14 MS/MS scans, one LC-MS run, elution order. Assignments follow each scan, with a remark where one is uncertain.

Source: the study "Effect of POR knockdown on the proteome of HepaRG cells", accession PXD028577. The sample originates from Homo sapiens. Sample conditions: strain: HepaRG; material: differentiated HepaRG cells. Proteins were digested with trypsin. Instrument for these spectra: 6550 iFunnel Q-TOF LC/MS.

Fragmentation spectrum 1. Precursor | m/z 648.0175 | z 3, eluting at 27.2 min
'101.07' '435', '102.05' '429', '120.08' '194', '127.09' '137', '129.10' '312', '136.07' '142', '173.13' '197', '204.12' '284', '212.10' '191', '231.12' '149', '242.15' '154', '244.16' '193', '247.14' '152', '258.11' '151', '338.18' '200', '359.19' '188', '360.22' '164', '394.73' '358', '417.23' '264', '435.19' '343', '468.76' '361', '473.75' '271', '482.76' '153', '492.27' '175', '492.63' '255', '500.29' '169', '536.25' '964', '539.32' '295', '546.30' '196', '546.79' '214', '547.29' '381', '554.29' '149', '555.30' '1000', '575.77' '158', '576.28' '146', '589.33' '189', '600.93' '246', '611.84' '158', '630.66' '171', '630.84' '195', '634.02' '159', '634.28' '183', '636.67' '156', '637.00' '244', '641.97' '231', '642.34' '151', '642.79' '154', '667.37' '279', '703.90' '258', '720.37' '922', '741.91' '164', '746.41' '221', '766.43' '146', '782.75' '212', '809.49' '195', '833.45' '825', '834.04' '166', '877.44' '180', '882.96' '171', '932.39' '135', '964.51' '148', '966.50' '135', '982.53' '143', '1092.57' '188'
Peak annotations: nothing assigned
Proposed peptide: unknown

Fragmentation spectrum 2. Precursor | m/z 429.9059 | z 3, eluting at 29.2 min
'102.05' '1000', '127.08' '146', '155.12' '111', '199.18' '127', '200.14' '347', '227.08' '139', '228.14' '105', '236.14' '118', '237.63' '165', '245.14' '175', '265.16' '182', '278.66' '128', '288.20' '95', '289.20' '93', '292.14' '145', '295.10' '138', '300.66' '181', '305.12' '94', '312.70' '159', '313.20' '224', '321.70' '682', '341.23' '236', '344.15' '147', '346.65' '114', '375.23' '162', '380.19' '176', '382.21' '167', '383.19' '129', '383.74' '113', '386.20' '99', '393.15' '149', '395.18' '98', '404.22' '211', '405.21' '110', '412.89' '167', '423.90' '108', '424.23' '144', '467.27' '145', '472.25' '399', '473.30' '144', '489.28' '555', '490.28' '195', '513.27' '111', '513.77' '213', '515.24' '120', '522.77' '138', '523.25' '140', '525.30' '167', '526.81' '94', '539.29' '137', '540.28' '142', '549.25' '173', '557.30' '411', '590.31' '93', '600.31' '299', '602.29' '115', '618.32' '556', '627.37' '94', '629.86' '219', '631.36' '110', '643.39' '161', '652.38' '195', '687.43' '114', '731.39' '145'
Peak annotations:
imm E: 102.05
y5: 618.32
y4: 489.28
b5: 557.30
y4-NH3: 472.25
y5-H2O: 600.31
b6-H2O: 652.38
y5-H2O++: 300.66
y4++: 245.14
b3-NH3: 382.21
y3: 375.23
y6: 731.39
prec-NH3+++: 424.23
b5-NH3: 540.28
b5-H2O: 539.29
y4-H2O++: 236.14
prec-H2O+++: 423.90
y2: 288.20
Proposed peptide: [Carbamyl]-NLKASLENSLR
Estimated confidence: fair
Close rivals: NLK[Carbamyl]ASLENSLR [speculative]
Localization is not certain.

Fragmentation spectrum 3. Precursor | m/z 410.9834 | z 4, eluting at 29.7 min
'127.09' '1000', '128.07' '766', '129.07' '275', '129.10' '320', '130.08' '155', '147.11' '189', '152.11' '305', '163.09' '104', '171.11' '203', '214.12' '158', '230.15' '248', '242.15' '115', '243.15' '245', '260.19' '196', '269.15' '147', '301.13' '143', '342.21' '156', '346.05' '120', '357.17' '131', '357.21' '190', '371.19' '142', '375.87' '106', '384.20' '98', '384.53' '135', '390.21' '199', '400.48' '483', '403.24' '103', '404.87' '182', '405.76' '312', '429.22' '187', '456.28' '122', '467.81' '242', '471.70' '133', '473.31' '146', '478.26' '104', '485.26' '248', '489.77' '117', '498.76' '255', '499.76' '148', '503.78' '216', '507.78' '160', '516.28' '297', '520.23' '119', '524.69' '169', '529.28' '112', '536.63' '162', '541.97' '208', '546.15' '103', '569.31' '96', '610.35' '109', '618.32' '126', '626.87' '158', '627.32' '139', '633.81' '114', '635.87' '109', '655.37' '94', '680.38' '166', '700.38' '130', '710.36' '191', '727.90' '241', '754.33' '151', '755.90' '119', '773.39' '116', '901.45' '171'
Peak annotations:
y1-H2O: 129.10
b2: 171.11
b10+++: 390.21
y2: 260.19
y4: 473.31
b4: 371.19
y11++: 700.38
y4-NH3: 456.28
y13-NH3++: 755.90
b3: 242.15
y10++: 635.87
Proposed peptide: IGAEVYHNLK[Carbamyl]NVIK
Estimated confidence: speculative
Close rivals: n/a

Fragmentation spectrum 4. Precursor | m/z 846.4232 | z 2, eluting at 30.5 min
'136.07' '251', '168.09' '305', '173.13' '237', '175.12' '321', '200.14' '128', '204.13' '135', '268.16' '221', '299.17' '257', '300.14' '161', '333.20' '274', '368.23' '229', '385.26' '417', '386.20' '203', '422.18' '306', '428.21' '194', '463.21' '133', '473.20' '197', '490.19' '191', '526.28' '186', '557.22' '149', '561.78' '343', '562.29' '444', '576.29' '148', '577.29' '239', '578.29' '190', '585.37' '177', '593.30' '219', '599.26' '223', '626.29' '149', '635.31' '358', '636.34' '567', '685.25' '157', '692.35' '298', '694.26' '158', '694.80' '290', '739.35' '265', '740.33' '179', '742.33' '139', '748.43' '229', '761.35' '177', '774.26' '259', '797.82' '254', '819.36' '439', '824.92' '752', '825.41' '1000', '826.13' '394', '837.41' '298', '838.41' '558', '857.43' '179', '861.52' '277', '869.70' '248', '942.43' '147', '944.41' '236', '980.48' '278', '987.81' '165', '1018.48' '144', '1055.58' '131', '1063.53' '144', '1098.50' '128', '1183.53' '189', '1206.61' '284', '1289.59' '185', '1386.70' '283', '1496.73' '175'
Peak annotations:
y11++: 636.34
y3: 385.26
y1: 175.12
prec-H2O++: 837.41
y12: 1386.70
y7: 861.52
b8: 944.41
y6: 748.43
y3-NH3: 368.23
b4-H2O: 490.19
b11-H2O: 1289.59
y5: 585.37
b6: 694.26
y9: 1055.58
Proposed peptide: [Carbamyl]-YVDSEGHLYTVPIR
Estimated confidence: good
Close rivals: n/a

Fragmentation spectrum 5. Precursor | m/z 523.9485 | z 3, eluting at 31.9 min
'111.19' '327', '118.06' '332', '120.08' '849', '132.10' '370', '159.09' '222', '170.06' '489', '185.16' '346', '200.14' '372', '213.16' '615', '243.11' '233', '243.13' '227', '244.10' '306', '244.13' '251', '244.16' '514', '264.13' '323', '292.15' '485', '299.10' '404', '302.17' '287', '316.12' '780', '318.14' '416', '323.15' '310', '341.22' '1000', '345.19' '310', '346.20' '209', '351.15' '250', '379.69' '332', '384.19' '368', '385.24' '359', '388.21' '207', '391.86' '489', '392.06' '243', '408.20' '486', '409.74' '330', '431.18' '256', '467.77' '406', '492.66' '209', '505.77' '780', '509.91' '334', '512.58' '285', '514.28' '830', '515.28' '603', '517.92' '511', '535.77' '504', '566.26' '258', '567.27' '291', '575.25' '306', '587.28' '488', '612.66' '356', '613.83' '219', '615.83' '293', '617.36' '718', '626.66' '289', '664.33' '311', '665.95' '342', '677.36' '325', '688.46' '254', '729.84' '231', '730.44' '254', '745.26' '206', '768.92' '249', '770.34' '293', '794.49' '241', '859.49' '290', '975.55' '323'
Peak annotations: nothing assigned
Proposed peptide: unknown

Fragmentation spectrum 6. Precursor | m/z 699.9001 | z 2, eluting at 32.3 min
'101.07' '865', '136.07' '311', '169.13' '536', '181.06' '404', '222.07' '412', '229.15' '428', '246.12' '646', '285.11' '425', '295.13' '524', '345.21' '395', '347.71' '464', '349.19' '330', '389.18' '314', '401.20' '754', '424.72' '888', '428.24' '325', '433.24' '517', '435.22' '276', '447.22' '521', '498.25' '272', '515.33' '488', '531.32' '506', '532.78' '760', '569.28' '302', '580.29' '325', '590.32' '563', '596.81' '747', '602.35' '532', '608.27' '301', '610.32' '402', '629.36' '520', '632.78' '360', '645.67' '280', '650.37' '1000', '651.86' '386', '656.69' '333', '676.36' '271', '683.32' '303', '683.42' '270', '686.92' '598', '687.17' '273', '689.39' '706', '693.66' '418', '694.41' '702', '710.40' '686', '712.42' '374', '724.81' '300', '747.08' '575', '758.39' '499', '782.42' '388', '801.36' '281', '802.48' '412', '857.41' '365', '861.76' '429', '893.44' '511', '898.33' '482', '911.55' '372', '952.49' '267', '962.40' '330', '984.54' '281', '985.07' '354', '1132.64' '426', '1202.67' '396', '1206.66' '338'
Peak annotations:
y13++: 650.37
y7: 689.39
b7: 710.40
a2: 169.13
y5: 531.32
y8: 802.48
y12: 1202.67
b13-H2O: 1206.66
Proposed peptide: VPASELLASGVLSR
Estimated confidence: tentative
Close rivals: n/a

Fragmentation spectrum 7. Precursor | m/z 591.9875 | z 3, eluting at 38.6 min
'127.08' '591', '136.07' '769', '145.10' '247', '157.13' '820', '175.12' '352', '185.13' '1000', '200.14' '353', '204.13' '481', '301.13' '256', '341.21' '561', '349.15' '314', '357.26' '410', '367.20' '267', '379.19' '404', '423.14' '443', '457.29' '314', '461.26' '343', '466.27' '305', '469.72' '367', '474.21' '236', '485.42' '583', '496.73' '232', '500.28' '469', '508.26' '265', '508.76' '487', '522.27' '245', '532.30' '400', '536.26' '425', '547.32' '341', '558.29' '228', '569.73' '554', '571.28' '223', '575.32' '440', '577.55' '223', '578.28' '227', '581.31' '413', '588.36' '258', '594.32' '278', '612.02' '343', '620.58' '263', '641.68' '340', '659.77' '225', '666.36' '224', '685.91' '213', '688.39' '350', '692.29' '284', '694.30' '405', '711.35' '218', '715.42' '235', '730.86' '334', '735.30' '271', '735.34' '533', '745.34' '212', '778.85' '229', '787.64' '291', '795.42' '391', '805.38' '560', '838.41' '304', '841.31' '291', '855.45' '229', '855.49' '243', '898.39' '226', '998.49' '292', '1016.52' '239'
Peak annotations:
b2: 185.13
a2: 157.13
imm Y: 136.07
int ILN: 341.21
y2: 204.13
b9-H2O++: 500.28
b5: 575.32
y6++: 379.19
y13++: 795.42
b6: 688.39
a5: 547.32
y8-NH3: 998.49
y5: 594.32
y3: 367.20
y8++: 508.26
b5-NH3: 558.29
Proposed peptide: AILNYIASK[Carbamyl]YNLYGK
Estimated confidence: fair
Close rivals: AILNYIASKYNLYGK[Carbamyl] [speculative]
Localization is not certain.

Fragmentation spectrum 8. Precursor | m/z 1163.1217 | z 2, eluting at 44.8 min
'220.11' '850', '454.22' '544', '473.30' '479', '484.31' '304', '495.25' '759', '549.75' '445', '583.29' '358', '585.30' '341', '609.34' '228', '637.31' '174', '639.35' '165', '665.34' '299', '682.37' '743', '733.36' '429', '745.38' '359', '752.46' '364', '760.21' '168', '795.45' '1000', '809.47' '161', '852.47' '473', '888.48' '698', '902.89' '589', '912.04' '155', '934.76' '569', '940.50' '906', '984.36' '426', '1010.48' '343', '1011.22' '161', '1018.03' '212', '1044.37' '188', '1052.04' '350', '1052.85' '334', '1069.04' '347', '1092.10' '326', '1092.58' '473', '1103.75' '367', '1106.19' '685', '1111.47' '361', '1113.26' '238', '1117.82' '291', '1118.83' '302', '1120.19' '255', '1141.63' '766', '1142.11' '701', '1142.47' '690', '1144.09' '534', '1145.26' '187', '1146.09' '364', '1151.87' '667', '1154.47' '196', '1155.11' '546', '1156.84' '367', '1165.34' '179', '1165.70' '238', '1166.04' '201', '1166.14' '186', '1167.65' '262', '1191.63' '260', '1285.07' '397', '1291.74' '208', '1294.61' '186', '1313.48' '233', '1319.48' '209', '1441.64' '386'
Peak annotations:
b7: 795.45
y19++: 940.50
b6: 682.37
y9-H2O: 888.48
y5: 473.30
b8: 852.47
b5: 583.29
y22++: 1092.10
b12: 1191.63
Proposed peptide: [Carbamyl]-VVGFHVLGPNAGEVTQGFAAALK
Estimated confidence: speculative
Close rivals: n/a

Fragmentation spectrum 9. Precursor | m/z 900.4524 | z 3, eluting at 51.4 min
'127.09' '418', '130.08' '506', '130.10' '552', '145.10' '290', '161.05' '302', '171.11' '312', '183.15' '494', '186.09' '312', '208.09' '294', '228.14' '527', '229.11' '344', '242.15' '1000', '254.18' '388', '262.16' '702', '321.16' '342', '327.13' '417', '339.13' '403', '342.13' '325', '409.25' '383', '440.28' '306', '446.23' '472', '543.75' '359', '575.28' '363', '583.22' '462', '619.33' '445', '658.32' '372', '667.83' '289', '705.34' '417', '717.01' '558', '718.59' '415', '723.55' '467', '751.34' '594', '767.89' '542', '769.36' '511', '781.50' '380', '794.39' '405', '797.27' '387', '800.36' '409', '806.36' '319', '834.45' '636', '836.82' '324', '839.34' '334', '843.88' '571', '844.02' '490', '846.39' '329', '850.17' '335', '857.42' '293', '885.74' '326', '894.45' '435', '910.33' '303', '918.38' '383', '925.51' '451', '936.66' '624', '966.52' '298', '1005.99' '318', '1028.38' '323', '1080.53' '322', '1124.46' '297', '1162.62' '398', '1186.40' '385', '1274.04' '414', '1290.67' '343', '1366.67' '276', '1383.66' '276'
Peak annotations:
b2: 242.15
y7: 834.45
b13++: 769.36
y4: 446.23
prec-H2O+++: 894.45
b12++: 705.34
y10: 1162.62
b10++: 575.28
y11: 1290.67
Proposed peptide: IQASTMAFK[Carbamyl]QMEQISQFLQAAER
Estimated confidence: speculative
Close rivals: [Carbamyl]-IQASTMAFKQMEQISQFLQAAER [speculative]
Localization is not certain.

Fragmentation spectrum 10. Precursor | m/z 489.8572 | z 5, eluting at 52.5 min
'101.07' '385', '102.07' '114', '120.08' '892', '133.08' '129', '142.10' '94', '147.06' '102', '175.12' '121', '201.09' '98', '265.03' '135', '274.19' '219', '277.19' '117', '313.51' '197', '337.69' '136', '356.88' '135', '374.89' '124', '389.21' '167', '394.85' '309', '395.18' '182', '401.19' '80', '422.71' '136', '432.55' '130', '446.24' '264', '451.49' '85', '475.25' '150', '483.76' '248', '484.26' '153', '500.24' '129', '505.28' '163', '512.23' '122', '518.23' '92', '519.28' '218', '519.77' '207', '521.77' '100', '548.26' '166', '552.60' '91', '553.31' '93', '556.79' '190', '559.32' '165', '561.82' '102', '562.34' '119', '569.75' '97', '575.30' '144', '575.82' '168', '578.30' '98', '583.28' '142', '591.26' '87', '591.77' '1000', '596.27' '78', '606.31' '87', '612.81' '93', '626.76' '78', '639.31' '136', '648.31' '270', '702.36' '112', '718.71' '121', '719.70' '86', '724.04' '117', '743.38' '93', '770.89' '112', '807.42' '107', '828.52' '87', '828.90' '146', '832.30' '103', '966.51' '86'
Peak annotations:
y11++: 591.77
imm F: 120.08
imm Q: 101.07
y12++: 648.31
y4: 446.24
b9++: 483.76
y2: 274.19
b10++: 519.28
b11++: 575.82
y3: 389.21
y10++: 548.26
y5: 559.32
b9-NH3++: 475.25
y12-H2O++: 639.31
b5-NH3: 500.24
y1: 175.12
y20+++: 724.04
b9: 966.51
Proposed peptide: FGAQLAHIQALISGIEAQLGDVR plus a calcium ion in place of two protons (+37.947 Da), site not determined
Estimated confidence: good
Close rivals: n/a

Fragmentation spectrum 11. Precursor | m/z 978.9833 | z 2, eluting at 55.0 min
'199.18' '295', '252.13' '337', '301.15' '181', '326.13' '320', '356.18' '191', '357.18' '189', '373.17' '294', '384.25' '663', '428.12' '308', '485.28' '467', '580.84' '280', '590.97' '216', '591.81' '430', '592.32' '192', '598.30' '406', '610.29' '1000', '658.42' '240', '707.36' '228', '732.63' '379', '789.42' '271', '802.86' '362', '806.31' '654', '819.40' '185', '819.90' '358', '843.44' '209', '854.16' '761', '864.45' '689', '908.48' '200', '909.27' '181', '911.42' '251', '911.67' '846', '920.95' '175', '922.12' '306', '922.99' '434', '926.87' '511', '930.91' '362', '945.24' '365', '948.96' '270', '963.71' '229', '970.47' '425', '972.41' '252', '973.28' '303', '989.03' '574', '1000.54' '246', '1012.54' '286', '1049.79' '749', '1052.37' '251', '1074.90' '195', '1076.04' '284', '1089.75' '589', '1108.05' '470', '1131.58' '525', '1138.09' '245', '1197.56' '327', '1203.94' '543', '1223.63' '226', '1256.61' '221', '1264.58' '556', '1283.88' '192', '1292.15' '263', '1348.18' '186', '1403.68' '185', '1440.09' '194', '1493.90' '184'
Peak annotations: nothing assigned
Proposed peptide: none found

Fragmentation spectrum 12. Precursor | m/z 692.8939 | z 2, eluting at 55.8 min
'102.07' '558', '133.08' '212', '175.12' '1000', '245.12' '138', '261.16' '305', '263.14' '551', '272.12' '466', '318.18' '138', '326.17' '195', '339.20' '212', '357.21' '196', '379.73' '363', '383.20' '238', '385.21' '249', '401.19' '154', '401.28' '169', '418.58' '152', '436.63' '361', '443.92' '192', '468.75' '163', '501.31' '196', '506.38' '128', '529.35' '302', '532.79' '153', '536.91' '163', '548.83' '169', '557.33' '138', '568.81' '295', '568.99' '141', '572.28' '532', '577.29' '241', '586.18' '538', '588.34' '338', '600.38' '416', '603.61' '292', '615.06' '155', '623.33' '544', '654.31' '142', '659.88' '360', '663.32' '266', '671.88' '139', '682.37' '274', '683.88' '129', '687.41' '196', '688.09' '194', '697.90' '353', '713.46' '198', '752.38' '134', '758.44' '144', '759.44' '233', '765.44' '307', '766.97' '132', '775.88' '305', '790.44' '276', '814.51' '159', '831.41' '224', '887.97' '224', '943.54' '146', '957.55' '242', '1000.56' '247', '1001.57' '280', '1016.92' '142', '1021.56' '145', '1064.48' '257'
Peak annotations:
y1: 175.12
b2: 272.12
y5: 600.38
y4: 529.35
b3: 385.21
y9: 1000.56
y6: 713.46
a3: 357.21
y10-NH3++: 548.83
y3: 401.28
y7: 814.51
y8: 943.54
b6-H2O: 654.31
y10++: 557.33
prec-H2O++: 683.88
Proposed peptide: [Carbamyl]-DLLGETLAQLIR
Estimated confidence: fair
Close rivals: n/a

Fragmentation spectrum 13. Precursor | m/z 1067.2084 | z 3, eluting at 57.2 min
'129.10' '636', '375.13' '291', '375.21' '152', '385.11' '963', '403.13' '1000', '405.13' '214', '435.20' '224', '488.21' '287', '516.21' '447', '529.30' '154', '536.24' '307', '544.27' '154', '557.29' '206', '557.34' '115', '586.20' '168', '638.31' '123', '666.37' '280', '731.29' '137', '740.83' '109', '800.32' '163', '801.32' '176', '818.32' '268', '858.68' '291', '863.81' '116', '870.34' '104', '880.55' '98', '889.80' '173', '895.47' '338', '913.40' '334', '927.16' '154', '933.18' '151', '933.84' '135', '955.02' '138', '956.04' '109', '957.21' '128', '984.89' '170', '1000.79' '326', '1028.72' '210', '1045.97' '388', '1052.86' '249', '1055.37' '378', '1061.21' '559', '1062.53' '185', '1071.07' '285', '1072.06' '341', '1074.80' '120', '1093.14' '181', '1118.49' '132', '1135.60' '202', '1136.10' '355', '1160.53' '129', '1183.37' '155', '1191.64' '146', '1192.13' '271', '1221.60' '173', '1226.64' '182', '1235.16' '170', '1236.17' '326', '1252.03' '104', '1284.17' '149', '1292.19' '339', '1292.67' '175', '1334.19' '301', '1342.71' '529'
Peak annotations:
b4: 403.13
b4-H2O: 385.11
prec-H2O+++: 1061.21
y24++: 1342.71
b5: 516.21
y23++: 1292.19
b9-H2O: 913.40
y24-NH3++: 1334.19
a4: 375.13
a5: 488.21
y19++: 1071.07
b8: 818.32
y22-NH3++: 1226.64
b8-NH3: 801.32
y22++: 1235.16
b8-H2O: 800.32
y21++: 1191.64
y17++: 955.02
b7: 731.29
b11: 1160.53
y5: 557.34
y8: 880.55
Proposed peptide: C[Pyro-carbamidomethyl]STAITNSLQTMQQDMIDGLKPLLPVSVR
Estimated confidence: speculative
Close rivals: n/a

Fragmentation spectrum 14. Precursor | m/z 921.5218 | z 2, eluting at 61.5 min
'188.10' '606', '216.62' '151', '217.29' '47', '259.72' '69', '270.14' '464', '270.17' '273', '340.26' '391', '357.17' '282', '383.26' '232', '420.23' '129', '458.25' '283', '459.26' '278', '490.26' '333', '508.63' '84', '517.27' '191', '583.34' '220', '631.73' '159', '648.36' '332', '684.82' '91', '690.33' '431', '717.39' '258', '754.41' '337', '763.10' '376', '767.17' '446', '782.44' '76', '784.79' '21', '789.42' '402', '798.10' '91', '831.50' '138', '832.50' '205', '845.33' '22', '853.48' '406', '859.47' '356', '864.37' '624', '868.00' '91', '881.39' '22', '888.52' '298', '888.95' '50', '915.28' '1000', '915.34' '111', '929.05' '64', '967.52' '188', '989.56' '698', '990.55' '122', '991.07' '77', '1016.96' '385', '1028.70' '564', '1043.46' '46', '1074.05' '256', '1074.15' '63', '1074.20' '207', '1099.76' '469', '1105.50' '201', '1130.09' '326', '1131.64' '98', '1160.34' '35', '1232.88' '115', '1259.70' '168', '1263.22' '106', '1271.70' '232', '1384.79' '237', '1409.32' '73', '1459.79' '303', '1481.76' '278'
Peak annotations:
y9: 989.56
b8: 853.48
y14: 1459.79
y8: 888.52
b13: 1384.79
b3: 383.26
b12: 1271.70
b5: 583.34
y12: 1259.70
y7: 831.50
y11: 1131.64
b7: 782.44
Proposed peptide: [Carbamyl]-LLLEAQAATGFLLDPVK
Estimated confidence: good
Close rivals: n/a